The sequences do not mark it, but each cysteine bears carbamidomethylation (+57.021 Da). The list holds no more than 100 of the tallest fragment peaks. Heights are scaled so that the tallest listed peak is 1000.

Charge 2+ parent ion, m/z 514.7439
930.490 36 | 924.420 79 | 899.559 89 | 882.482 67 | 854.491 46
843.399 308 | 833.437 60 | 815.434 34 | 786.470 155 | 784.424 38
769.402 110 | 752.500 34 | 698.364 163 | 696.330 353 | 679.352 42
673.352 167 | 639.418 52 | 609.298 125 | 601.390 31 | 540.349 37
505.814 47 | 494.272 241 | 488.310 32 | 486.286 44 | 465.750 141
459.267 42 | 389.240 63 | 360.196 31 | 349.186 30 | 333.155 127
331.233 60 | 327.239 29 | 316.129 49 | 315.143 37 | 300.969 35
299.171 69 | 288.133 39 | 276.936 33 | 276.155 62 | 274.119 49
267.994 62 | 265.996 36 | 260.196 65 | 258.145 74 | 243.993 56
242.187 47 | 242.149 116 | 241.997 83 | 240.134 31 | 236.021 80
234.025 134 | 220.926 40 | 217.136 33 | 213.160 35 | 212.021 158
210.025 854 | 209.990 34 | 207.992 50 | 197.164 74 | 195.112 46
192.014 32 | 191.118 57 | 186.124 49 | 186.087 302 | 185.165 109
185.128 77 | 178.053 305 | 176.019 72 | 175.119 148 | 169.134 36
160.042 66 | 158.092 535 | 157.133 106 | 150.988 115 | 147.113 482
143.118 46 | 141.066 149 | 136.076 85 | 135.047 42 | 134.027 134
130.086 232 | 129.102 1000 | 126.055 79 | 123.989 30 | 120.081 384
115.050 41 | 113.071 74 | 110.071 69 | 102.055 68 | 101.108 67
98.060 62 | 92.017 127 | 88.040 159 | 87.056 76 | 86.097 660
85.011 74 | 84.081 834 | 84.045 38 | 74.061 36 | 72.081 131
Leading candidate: NAFSN(deam)GYVR
Conf.: near certain, 99%
PTMs: deamidation on N5
Monoisotopic mass: 1027.4723 Da
Error: +0.9 ppm
Share of listed intensity explained: 23%
Bond coverage: 5 of 8
Observed mass: 1027.473 Da
Order not shown by the fragments: N1-A2, G6-V8
Annotated peaks: 175.119: y1; 494.272: y4; 609.298: y5; 696.330: y6; 843.399: y7; 186.087: b2; 333.155: b3; 315.143: b3-H2O; 316.129: b3-NH3; 87.056: a1; 158.092: a2; 72.081: V immonium; 120.081: F immonium; 136.076: Y immonium

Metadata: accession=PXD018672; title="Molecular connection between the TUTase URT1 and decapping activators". Source species: Arabidopsis thaliana. The enzyme used for digestion was trypsin.